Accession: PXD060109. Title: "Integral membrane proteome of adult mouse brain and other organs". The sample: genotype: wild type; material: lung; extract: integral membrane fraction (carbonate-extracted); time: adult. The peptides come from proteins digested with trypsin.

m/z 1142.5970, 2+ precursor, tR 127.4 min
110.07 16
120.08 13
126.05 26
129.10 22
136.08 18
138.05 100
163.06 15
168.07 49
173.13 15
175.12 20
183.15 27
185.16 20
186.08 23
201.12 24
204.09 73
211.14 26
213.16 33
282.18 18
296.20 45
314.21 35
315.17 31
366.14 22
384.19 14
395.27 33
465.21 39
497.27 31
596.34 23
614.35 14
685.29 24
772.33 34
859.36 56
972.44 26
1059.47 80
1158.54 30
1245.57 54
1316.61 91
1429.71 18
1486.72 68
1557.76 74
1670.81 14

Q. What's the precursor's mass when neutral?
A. (m/z − 1.00728) × 2 = 2283.179 Da.

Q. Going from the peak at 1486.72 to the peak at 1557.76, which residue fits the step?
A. The gap amounts to 71.04; the matching residue is alanine (A) at residue mass 71.04.

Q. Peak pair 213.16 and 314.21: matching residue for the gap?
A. Peak-to-peak difference 101.05; matches threonine (T), residue mass 101.05.

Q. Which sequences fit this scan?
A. IVTVNSIAGIASVSLSSGYC(+57.02)ASK [firm, 99%]

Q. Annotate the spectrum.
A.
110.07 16 ?
120.08 13 ?
126.05 26 ?
129.10 22 y1-H2O
136.08 18 Y immonium
138.05 100 ?
163.06 15 ?
168.07 49 ?
173.13 15 internal VT-CO
175.12 20 ?
183.15 27 ?
185.16 20 a2
186.08 23 ?
201.12 24 internal VT
204.09 73 ?
211.14 26 ?
213.16 33 b2
282.18 18 ?
296.20 45 b3-H2O
314.21 35 b3
315.17 31 internal TVN
366.14 22 ?
384.19 14 ?
395.27 33 b4-H2O
465.21 39 y4
497.27 31 ?
596.34 23 b6-H2O
614.35 14 b6
685.29 24 y6
772.33 34 y7
859.36 56 y8
972.44 26 y9
1059.47 80 y10
1158.54 30 y11
1245.57 54 y12
1316.61 91 y13
1429.71 18 y14
1486.72 68 y15
1557.76 74 y16
1670.81 14 ?

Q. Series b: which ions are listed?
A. b2, b3 and b6.